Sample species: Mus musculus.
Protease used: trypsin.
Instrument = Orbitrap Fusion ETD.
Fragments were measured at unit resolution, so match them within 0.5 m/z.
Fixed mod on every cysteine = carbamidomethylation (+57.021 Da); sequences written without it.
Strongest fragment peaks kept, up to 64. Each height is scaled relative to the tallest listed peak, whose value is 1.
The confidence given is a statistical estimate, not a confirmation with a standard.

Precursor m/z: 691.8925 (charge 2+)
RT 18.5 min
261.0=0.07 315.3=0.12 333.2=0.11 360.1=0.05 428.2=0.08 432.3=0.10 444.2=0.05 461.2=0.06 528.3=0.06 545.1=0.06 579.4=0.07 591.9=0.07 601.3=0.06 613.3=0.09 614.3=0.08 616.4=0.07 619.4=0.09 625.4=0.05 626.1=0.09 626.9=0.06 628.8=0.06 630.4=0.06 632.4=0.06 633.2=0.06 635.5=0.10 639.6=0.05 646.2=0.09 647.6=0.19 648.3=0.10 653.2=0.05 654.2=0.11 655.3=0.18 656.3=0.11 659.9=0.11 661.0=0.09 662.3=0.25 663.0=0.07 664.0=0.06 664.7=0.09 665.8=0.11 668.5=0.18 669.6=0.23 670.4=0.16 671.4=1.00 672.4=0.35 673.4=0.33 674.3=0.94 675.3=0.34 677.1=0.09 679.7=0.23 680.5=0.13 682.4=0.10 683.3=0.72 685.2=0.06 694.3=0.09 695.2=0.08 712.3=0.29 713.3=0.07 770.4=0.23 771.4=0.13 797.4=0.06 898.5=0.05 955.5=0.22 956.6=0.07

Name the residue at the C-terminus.
That is arginine (R).

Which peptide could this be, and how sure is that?
  LGQEGKVPLQSAR: confident

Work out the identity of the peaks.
{"671.4": "y_6", "683.3": "prec-H2O^2", "672.4": "y_6 isotope", "712.3": "b_7", "770.4": "y_7", "955.5": "y_9", "771.4": "y_7 isotope", "333.2": "y_3", "635.5": "y_12^2", "613.3": "b_6", "694.3": "b_7-H2O", "428.2": "b_4", "713.3": "b_7 isotope", "956.6": "y_9 isotope", "461.2": "y_4", "444.2": "y_4-NH3", "898.5": "y_8"}

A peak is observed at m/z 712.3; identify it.
It is b_7 at m/z 712.3: the first 7 residues (LGQEGKV), charge 1+.

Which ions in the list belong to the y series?
y3, y4, y6, y7, y8, y9 and y12.

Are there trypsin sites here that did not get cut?
Cleavage did not occur after K6; the total is 1.